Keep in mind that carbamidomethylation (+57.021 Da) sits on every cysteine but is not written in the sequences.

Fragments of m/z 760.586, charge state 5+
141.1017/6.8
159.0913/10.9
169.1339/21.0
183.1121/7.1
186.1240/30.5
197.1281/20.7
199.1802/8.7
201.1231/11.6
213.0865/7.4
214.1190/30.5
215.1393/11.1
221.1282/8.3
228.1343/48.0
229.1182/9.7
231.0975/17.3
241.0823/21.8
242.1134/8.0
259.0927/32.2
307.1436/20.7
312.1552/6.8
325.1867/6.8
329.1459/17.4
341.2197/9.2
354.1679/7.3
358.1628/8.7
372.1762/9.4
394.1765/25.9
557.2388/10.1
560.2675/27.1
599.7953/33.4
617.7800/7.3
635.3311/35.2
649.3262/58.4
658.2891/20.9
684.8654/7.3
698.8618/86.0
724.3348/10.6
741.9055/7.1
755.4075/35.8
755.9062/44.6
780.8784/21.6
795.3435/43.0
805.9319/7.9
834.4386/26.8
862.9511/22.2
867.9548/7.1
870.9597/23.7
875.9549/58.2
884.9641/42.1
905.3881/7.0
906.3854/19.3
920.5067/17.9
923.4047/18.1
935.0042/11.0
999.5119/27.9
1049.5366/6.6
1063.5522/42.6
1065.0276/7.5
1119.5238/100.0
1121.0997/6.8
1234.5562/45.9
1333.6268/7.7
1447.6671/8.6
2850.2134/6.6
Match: ALERREEEANVVLTGTVEEILNVDPVQHTYSCK
Conf.: very high, 99%
Chemical formula: C162H264N46O57S | Monoisotopic mass: 3797.8894 Da | Share of listed intensity explained: 80% | Cleavages seen: 19 of 32 | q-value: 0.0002 | Protein match: Agrin (AGRN, O00468) | Residues: 35-67
Peak labels: 1119.5238 y9, 698.8618 b12²⁺, 649.3262 b11²⁺, 875.9549 b16-H2O²⁺, 228.1343 LN internal, 1234.5562 y10, 795.3435 y6, 1063.5522 b19²⁺, 884.9641 b16²⁺, 755.4075 b6, 599.7953 b10²⁺, 259.0927 EE internal, 186.1240 NV-CO internal, 214.1190 NV internal, 560.2675 y9²⁺, 834.4386 b15²⁺, 394.1765 y3, 241.0823 EE-H2O internal, 780.8784 y13²⁺, 169.1339 PV-CO internal, 658.2891 y5, 307.1436 y2, 197.1281 PV internal, 906.3854 y7-NH3, 923.4047 y7, 329.1459 NVD internal, 231.0975 EE-CO internal, 201.1231 TV internal, 215.1393 LT internal, 724.3348 y12²⁺, 557.2388 y4, 229.1182 VE internal, 372.1762 EEI internal, 341.2197 ILN internal, 358.1628 VEE internal, 1447.6671 y12, 805.9319 b14²⁺, 1333.6268 y11, 213.0865 DP internal, 617.7800 y10²⁺, 354.1679 EEI-H2O internal, 183.1121 TV-H2O internal, 905.3881 y7-H2O, 312.1552 VDP internal, 325.1867 PVQ internal

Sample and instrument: Organism: Homo sapiens. The study compares decellularized lung scaffolds from healthy donors and idiopathic pulmonary fibrosis (IPF) patients for biomechanics and matrisome composition. Healthy primary lung fibroblasts were repopulated onto both scaffold types in heavy SILAC medium and followed for up to 9 days, so newly made (heavy) proteins could be told apart from preexisting scaffold (light) proteins. Conditions of this sample: clinical group: healthy. The protease here was trypsin. Note that the data were acquired on Q Exactive with HCD fragmentation.